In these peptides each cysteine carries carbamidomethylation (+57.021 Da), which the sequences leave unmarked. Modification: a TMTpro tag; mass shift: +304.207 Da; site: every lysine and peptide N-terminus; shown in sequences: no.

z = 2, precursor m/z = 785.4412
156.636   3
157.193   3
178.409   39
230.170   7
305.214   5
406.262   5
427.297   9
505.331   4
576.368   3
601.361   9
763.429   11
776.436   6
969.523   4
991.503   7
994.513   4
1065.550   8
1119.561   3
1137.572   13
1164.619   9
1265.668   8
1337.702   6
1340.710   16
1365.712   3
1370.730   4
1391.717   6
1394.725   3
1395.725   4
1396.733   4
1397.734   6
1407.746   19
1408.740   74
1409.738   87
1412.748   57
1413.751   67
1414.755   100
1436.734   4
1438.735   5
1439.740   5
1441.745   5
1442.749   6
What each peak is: tag ion at 305.214, b1 at 406.262, b2 at 505.331, b3 at 576.368, precursor-H2O++ at 776.436, b6 at 991.503, y5 at 994.513, y6 at 1065.550, b7 at 1119.561, y7 at 1164.619
Suggested sequence: TVAYTEQK plus a sodium ion in place of a proton (+21.982 Da), site not determined
How sure: low, 40%
Alternatives: nothing close

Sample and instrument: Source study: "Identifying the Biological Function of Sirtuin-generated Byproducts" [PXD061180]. Sample from Homo sapiens. The proteins had been digested by trypsin. Acquisition: HCD on Orbitrap Fusion Lumos.